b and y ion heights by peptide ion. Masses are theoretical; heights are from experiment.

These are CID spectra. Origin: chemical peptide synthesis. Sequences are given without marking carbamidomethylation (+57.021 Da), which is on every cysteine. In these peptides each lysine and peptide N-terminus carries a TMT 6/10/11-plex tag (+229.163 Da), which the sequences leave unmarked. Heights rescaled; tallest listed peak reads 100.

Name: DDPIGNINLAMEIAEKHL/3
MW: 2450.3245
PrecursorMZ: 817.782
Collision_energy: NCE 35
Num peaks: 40
269.161 7 y2
313.713 4 y3^2
345.197 9 b1
378.234 2 y4^2
413.753 3 y5^2
460.224 35 b2
470.295 5 y6^2
534.816 11 y7^2
557.277 5 b3
600.336 8 y8^2
626.419 43 y3
635.855 9 y9^2
670.361 23 b4
692.397 12 y10^2
727.382 8 b5
749.418 6 y11^2
755.461 20 y4
805.961 5 y12^2
826.498 26 y5
841.425 24 b6
862.982 1 y13^2
891.493 7 y14^2
939.582 16 y6
954.509 17 b7
996.561 67 y16^2
1054.075 10 y17^2
1068.625 32 y7
1092.093 100 b16^2
1160.622 1 b17^2
1181.636 12 b9
1199.666 14 y8
1252.673 15 b10
1270.703 9 y9
1383.787 6 y10
1497.830 2 y11
1512.757 5 b12
1625.841 2 b13
1696.878 1 b14
1724.957 2 y13
1825.920 2 b15

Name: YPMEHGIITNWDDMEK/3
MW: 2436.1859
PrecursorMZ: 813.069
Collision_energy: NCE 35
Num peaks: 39
376.276 24 y1
393.234 10 b1
433.710 1 y5^2
444.218 27 b5^2
472.729 100 b6^2
490.286 5 b2
505.318 15 y2
526.750 2 y6^2
529.271 73 b7^2
583.771 2 y7^2
585.813 45 b8^2
621.327 12 b3
634.295 4 y8^2
636.359 30 y3
690.837 4 y9^2
693.358 33 b10^2
747.379 5 y10^2
750.369 27 b4
751.386 41 y4
775.890 60 y11^2
786.398 43 b11^2
843.911 37 b12^2
866.413 45 y5
887.428 18 b5
901.424 36 b13^2
908.940 1 y13^2
944.450 8 b6
966.945 10 b14^2
974.461 7 y14^2
1022.987 10 y15^2
1031.466 28 b15^2
1052.492 38 y6
1057.534 13 b7
1166.535 24 y7
1170.618 7 b8
1267.583 30 y8
1271.666 1 b9
1380.667 12 y9
1550.772 2 y11

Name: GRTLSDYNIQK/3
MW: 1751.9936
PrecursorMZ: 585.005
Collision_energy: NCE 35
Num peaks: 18
329.216 3 b4^2
372.732 2 b5^2
376.276 12 y1
430.245 100 b6^2
504.334 23 y2
505.279 5 y6^2
511.777 10 b7^2
544.340 7 b3
548.795 2 y7^2
568.799 29 b8^2
617.418 9 y3
625.341 13 b9^2
689.370 5 b10^2
731.461 4 y4
859.484 3 b6
894.525 29 y5
1022.547 1 b7
1136.590 3 b8

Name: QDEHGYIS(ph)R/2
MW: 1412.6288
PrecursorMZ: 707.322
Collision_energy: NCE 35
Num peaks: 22
338.147 2 y5^2
342.117 5 y2
358.229 6 b1
370.182 2 b4^2
398.693 2 b5^2
455.201 3 y3
471.197 4 y7^2
473.256 55 b2
480.225 6 b6^2
528.711 2 y8^2
536.767 9 b7^2
602.298 33 b3
620.266 15 b8^2
675.286 100 y5
739.357 15 b4
796.379 7 b5
812.345 15 y6
941.388 23 y7
959.442 9 b6
1056.415 3 y8
1072.526 10 b7
1239.524 6 b8

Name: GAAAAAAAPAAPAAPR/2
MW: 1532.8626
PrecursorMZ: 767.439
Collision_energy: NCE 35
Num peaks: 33
272.172 5 y2
287.192 8 b1
343.209 4 y3
358.229 22 b2
375.716 1 y8^2
414.246 2 y4
429.266 28 b3
500.303 48 b4
511.299 10 y5
553.309 1 y13^2
571.340 53 b5
582.336 7 y6
588.828 3 y14^2
624.346 2 y15^2
642.377 52 b6
653.373 6 y7
713.414 80 b7
750.426 100 y8
784.451 72 b8
821.463 49 y9
881.504 2 b9
892.500 54 y10
952.541 7 b10
963.537 51 y11
1023.578 12 b11
1034.574 48 y12
1105.611 28 y13
1120.631 1 b12
1176.648 25 y14
1191.668 5 b13
1247.686 5 y15
1262.705 6 b14
1359.758 6 b15

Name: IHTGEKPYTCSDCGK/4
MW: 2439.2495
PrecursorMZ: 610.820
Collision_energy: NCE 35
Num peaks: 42
291.184 4 b3^2
297.168 19 y3^2
343.254 3 b1
354.681 6 y4^2
375.566 10 b6^3
376.276 19 y1
384.216 3 b5^2
398.197 6 y5^2
407.917 2 b7^3
433.297 88 y2
462.271 12 b8^3
478.212 8 y6^2
480.313 11 b2
495.954 15 b9^3
528.736 5 y7^2
549.297 27 b10^3
558.618 1 y10^3
562.845 70 b6^2
578.308 26 b11^3
581.361 2 b3
593.328 50 y3
601.632 43 y11^3
616.650 11 b12^3
654.322 15 y13^3
658.794 43 y9^2
669.994 100 b13^3
689.001 15 b14^3
692.903 23 b8^2
700.008 2 y14^3
708.355 22 y4
743.427 13 b9^2
767.425 4 b5
795.387 15 y5
823.442 21 b10^2
837.423 3 y10^2
866.958 14 b11^2
901.945 1 y11^2
924.472 33 b12^2
930.455 3 y12^2
955.417 6 y6
1056.465 2 y7
1316.581 1 y9